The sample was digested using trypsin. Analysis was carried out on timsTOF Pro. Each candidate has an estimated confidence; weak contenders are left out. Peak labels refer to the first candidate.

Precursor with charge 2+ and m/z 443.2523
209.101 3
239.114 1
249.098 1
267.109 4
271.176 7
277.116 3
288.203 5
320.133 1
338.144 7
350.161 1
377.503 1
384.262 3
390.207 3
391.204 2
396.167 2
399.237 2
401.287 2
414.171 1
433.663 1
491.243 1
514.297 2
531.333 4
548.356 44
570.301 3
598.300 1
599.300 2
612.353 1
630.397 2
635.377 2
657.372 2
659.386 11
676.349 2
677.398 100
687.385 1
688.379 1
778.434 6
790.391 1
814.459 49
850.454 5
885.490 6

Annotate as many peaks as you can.
288.203 y2 +LR; 401.287 y3 +I; 548.356 y4 +F; 677.398 y5 +E; 814.459 y6 +H; 209.101 b2 +AH; 338.144 b3 +E; 598.300 b5 +FI; 271.176 y2-NH3; 384.262 y3-NH3; 531.333 y4-NH3; 659.386 y5-H2O; 320.133 b3-H2O; 570.301 a5; 885.490 prec; 239.114 HE-CO internal; 249.098 HE-H2O internal; 267.109 HE internal; 277.116 EF internal

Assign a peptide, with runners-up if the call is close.
AHEFILR
How sure: confident

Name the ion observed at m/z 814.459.
m/z 814.459 is identified as y6, representing the last 6 residues (HEFILR), charge 1+.

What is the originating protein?
Multidrug resistance ABC transporter, ATP-binding and permease components (CCNA_03533, A0A0H3CF72), residues 473 to 479.

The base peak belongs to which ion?
You are looking at y5 at m/z 677.398, which corresponds to the last 5 residues (EFILR), charge 1+.